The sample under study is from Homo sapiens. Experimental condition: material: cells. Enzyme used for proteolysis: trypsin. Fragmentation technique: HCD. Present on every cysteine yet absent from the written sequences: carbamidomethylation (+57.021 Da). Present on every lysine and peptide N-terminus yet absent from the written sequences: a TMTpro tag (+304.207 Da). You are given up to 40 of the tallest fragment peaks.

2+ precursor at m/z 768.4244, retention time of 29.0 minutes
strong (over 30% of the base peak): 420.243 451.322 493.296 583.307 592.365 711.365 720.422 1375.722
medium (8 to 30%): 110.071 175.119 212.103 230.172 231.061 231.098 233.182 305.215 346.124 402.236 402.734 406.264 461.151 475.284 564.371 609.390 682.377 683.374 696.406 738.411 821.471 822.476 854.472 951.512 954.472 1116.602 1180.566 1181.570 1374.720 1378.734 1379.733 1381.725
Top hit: N[Deamidated]YVGTNMK (99%)
Elemental formula: C55[13C]14H112N12[15N]4O20S | Mass error: +2.1 ppm | Share of listed intensity explained: 27% | Backbone bonds with an ion: 5 of 7 | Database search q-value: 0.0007 | Protein match: Golgi-specific brefeldin A-resistance guanine nucleotide exchange factor 1 (GBF1, Q92538) | Position in protein: 205-212 | Protein's organism: Homo sapiens | Observed mass: 1534.834 Da | Order taken from the database: G4-T5, N6-M7
Explained peaks: 305.215 whole tag | 420.243 b1 | 451.322 y1 | 583.307 b2 | 682.377 b3 | 696.406 y3 | 854.472 y5 | 1116.602 y7